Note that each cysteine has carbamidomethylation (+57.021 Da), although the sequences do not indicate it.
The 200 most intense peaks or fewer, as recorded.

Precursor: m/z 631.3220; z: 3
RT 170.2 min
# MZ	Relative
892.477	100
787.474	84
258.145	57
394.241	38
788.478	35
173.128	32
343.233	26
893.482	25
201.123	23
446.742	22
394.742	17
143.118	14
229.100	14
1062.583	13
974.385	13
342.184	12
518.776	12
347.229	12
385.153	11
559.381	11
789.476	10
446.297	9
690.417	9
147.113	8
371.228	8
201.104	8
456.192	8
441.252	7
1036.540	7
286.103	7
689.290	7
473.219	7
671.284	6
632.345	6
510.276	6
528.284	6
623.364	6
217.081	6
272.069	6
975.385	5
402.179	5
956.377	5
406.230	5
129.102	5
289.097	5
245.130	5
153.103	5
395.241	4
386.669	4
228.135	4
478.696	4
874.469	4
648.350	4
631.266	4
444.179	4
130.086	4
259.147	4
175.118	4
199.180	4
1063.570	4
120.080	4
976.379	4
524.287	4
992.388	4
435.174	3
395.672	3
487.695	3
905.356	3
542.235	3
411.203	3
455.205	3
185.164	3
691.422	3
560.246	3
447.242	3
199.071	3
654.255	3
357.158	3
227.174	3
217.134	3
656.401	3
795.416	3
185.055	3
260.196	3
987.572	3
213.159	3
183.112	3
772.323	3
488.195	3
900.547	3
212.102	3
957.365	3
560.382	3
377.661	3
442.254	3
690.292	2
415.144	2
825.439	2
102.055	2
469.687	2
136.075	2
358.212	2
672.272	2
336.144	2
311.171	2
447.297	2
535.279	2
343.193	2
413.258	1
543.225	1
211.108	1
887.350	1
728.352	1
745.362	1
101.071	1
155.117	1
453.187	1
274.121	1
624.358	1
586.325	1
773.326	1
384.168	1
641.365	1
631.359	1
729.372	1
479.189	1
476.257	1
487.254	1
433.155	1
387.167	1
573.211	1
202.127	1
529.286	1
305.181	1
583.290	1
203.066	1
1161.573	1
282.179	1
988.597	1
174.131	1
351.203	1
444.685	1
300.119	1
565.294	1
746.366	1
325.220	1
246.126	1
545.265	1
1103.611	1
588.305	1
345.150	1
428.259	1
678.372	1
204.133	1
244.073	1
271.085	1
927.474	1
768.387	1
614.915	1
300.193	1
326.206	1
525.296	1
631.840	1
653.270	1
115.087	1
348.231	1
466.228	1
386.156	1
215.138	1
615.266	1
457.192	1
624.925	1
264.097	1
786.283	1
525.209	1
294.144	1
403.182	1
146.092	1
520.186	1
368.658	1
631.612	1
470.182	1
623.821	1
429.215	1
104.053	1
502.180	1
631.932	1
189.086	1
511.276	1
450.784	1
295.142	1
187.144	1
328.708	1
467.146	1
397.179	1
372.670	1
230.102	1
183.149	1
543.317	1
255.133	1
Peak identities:
y1: 147.11
y2: 260.20
y3: 347.23
y4: 446.30
y5: 559.38
y6: 690.42
y7: 787.47
y7^2: 394.24
y8: 900.55
y8^2: 450.78
y9: 987.57
b2: 289.10
b3: 402.18
b4: 473.22
b5: 560.25
b6: 689.29
b8: 905.36
b9: 992.39
y1-H2O: 129.10
y1-NH3: 130.09
y4-NH3^2: 215.14
b2-H2O: 271.09
b2-NH3: 272.07
b3-H2O: 384.17
b3-NH3: 385.15
b4-H2O: 455.21
b4-NH3: 456.19
b5-H2O: 542.24
b5-NH3: 543.23
b6-H2O: 671.28
b6-NH3: 672.27
b7-H2O: 772.32
b8-H2O: 887.35
b9-H2O: 974.39
a1: 101.07
internal IVS-H2O: 282.18
internal IVS: 300.19
internal LPM: 342.18
internal SLPM: 429.22
internal SETD: 433.16
internal PMIV: 441.25
internal PMIVS: 528.28
internal PMIVSI: 641.37
Imm-E: 102.06
Imm-M: 104.05
y3 M+1: 348.23
b3-NH3 M+1: 386.16
y7^2 M+1: 394.74
y7^2 M+2: 395.24
b3 M+1: 403.18
internal PMIV M+1: 442.25
y4 M+1: 447.30
b4-NH3 M+1: 457.19
internal PMIVS M+1: 529.29
y5 M+1: 560.38
b6 M+1: 690.29
y6 M+1: 691.42
b7-H2O M+1: 773.33
y7 M+1: 788.48
y7 M+2: 789.48
b9-H2O M+1: 975.39
Top hit: QCIASETDSLPMIVSIK
ID confidence: confident, 99%
Precursor error: +0.6 ppm | Intensity explained: 40% | Cleavages seen: 14 of 16 | Source protein: Left-right determination factor 1 (LEFTY1, O75610) | Protein positions: 315-331 | Residues whose order the peaks leave open: Q1-C2, T7-D8

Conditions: The sample originates from Homo sapiens. Sample details: material: colorectal tissue, microdissected cells (FFPE); clinical group: adenoma. enzyme=trypsin. Fragmentation = HCD.